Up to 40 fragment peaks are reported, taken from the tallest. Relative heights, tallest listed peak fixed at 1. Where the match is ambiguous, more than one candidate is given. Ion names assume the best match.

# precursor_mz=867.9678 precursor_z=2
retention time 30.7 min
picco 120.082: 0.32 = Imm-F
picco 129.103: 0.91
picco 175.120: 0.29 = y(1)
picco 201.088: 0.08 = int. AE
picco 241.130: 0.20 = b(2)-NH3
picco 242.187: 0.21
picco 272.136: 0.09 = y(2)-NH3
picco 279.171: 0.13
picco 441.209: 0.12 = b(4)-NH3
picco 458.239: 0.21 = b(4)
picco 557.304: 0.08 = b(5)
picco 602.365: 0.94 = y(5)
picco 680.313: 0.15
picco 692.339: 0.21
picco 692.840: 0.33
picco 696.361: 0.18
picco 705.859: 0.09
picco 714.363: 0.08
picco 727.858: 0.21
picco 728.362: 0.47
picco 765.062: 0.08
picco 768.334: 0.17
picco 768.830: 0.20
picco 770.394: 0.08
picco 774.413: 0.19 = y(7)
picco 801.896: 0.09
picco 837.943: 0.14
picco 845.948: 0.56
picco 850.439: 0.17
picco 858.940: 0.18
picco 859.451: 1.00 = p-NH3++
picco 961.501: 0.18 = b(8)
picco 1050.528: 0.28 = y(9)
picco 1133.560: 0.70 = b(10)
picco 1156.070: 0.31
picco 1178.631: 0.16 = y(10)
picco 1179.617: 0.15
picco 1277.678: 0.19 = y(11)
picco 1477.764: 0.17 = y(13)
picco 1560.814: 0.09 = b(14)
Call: TRAEVKFEGDTLVNR
Est. probability: 99%
Elemental formula: C74H123N23O25; Theoretical neutral mass: 1733.9060 Da; Precursor error: +8.6 ppm; Intensity explained: 51%; Bonds covered: 7 of 14; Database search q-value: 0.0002; From protein: Green fluorescent protein (GFP, P42212); Taxon: Aequorea victoria; Observed mass: 1733.921 Da; Order not shown by the fragments: T1-R2, A3-E4, F7-E8, G9-D10, T11-N14

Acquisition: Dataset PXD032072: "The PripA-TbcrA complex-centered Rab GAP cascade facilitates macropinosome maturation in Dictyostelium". This sample is of Dictyostelium discoideum origin. The proteins were cleaved with trypsin. Fragment spectra were generated by HCD and measured on Q Exactive.